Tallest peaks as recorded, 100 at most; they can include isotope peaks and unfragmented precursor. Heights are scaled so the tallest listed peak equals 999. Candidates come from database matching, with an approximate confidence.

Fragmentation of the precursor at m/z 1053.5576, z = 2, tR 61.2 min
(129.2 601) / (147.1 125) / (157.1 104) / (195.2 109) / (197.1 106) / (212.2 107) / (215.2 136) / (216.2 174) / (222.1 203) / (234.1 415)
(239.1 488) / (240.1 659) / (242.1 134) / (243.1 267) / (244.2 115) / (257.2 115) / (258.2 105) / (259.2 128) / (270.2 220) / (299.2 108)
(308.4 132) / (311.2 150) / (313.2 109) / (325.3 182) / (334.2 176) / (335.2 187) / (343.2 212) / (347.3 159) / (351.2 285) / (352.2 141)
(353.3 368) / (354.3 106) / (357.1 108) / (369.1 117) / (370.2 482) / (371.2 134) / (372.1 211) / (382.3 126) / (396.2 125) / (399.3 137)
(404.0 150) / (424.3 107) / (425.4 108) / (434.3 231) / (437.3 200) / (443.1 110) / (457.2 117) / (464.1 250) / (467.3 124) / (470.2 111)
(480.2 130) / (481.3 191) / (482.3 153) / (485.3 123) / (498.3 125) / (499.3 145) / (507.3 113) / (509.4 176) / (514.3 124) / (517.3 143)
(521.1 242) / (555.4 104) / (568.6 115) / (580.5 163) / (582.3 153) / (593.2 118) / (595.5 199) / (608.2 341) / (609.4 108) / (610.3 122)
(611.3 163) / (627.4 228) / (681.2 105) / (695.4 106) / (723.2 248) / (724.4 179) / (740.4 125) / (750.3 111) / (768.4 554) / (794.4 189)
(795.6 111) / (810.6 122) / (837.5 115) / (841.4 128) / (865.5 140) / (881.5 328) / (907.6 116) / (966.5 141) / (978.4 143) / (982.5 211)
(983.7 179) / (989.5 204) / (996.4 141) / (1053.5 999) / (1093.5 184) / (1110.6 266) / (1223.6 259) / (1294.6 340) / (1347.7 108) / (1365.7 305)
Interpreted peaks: 147.1 [y1] | 234.1 [y2] | 347.3 [y3] | 434.3 [y4] | 608.2 [y6] | 768.4 [y7] | 881.5 [y8] | 982.5 [y9] | 1110.6 [y10] | 1223.6 [y11] | 1294.6 [y12] | 1365.7 [y13] | 989.5 [y18 2+] | 257.2 [b2] | 370.2 [b3] | 499.3 [b4] | 750.3 [y7-H2O] | 1093.5 [y10-NH3] | 1347.7 [y13-H2O] | 239.1 [b2-H2O] | 240.1 [b2-NH3] | 353.3 [b3-NH3] | 481.3 [b4-H2O] | 610.3 [b5-H2O] | 611.3 [b5-NH3] | 794.4 [b7-H2O] | 865.5 [b8-H2O] | 354.3 [b3-NH3 isotope] | 371.2 [b3 isotope] | 609.4 [y6 isotope] | 795.6 [b7-H2O isotope]
ID: QKLEELAALQTLC(+57.02)SSSISK (very high)
PTMs: carbamidomethylation on C13
Molecular formula: C89H156N24O32S
Calculated mass: 2105.1038 Da
Error: -1.5 ppm
Matched intensity: 40%
Backbone bonds with an ion: 16 of 18
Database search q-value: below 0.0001
Source protein: Transmembrane protein 120B (TMEM120B, A0PK00)
Protein positions: 31-49
Organism: Homo sapiens
Stretches of unproven order: E5-L6

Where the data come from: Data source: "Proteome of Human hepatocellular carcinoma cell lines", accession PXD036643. The sample was taken from Homo sapiens. The sample: run type: fraction series; strain: HCCLM3; material: cultured cells; health: hepatocellular carcinoma; medium: DMEM with 10% fetal bovine serum; extract: whole-cell lysate tryptic peptides, high-pH reversed-phase fractionated; fraction: 6. Peptides were generated by digestion with trypsin. For these measurements the instrument was Q Exactive HF and fragmentation was done by HCD. MS2 resolution: low (0.5 m/z tolerance).